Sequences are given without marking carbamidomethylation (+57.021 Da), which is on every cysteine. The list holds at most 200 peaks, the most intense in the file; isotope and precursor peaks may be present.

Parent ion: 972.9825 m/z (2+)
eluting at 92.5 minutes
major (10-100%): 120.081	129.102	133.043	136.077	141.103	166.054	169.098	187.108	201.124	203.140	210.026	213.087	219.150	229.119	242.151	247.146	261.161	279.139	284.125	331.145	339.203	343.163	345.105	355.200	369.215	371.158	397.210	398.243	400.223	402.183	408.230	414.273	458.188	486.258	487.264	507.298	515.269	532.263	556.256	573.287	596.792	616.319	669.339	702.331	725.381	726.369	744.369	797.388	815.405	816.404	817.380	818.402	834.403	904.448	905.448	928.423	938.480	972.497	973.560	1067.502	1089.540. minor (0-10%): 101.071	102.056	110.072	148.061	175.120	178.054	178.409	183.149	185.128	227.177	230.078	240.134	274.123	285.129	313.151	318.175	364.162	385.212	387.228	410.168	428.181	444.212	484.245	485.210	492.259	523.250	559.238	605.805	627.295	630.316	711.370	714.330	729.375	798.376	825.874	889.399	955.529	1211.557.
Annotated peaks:
- 203.14: y2
- 486.26: y5
- 573.29: y6
- 630.32: y7
- 729.38: y8
- 889.40: y9
- 185.13: b2
- 402.18: b4
- 515.27: b5
- 616.32: b6
- 744.37: b8
- 815.41: b9
- 711.37: y8-H2O
- 669.34: b7-H2O
- 726.37: b8-H2O
- 797.39: b9-H2O
- 133.04: C(cam) immonium
- 487.26: y5 13C
- 816.40: b9 13C
Potential peptides:
  ALCGLTAGAIGACVGSPADLA | 0.99
Chemical formula: C81H137N23O28S2 | Taxon: Marchantia polymorpha | Cleavage: one end was not made by the enzyme

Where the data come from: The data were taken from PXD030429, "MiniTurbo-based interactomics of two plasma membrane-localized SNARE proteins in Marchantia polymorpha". Taxon: Marchantia polymorpha. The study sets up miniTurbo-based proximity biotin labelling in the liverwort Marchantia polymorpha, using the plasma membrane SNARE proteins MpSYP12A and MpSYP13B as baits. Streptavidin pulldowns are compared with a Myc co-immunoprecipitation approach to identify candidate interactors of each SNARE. Proteins were subjected to digestion with trypsin. The measurements used Q Exactive as the mass spectrometer and HCD for fragmentation.